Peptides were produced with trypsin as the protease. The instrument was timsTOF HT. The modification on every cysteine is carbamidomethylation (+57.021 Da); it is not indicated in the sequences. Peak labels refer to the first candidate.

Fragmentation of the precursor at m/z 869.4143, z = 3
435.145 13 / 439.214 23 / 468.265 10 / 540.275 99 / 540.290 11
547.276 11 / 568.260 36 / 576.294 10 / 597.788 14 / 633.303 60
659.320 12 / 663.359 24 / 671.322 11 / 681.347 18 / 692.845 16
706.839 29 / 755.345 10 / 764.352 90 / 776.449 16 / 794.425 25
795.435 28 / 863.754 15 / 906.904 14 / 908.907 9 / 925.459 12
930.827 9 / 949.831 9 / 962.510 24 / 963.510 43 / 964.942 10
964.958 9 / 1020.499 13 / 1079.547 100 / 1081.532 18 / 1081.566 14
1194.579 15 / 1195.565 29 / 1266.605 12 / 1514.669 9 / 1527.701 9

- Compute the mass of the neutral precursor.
  First m/z − 1.00728, then × 3: 2605.221 Da.

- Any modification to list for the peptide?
  No, there is none to report.

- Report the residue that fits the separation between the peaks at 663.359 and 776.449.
  The observed gap, 113.090, agrees with the residue mass of leucine or isoleucine (L/I), 113.084.

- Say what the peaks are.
  439.214 [y3], 568.260 [y4], 681.347 [y5], 794.425 [y6], 925.459 [y7], 1079.547 [y9], 540.275 [y9^2+], 1194.579 [y10], 597.788 [y10^2+], 671.322 [y11^2+], 663.359 [b5], 776.449 [b6], 962.510 [b8], 547.276 [b9^2+], 633.303 [b11^2+], 706.839 [b12^2+], 1527.701 [b13], 764.352 [b13^2+], 906.904 [b16^2+], 755.345 [b13-H2O^2+], 863.754 [prec-NH3^3+]

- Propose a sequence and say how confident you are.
  1. YFRPVLGEMGDFDPGMLIEYEK, very strong, 99%

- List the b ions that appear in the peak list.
  b5, b6, b8, b9, b11, b12, b13 and b16.